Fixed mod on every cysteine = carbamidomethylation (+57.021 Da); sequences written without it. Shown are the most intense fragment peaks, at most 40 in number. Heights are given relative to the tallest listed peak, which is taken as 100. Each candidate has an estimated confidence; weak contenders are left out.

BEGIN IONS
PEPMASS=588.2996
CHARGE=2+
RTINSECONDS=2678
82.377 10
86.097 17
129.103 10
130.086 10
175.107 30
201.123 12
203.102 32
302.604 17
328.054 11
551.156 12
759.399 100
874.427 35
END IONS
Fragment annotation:
  759.399 y7
  874.427 y8
  203.102 b2
  175.107 a2
  201.123 internal-TV
  86.097 L/I immonium
Proposed peptide: TTVDPTSIADR, probability 90%
Modifications: none
Elemental formula: C48H82N14O20
Bonds covered: 3 of 10
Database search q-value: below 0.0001
Measured neutral mass: 1174.585 Da
Residues whose order the peaks leave open: P5-R11

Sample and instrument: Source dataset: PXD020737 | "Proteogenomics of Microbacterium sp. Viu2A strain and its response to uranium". Sample: Microbacterium sp. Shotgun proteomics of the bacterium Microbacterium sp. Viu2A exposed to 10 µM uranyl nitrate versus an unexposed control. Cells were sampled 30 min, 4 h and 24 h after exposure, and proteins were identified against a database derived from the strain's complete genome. Recorded for this sample: strain: Viu2A. The proteins were cleaved with trypsin. Which instrument? Q Exactive HF.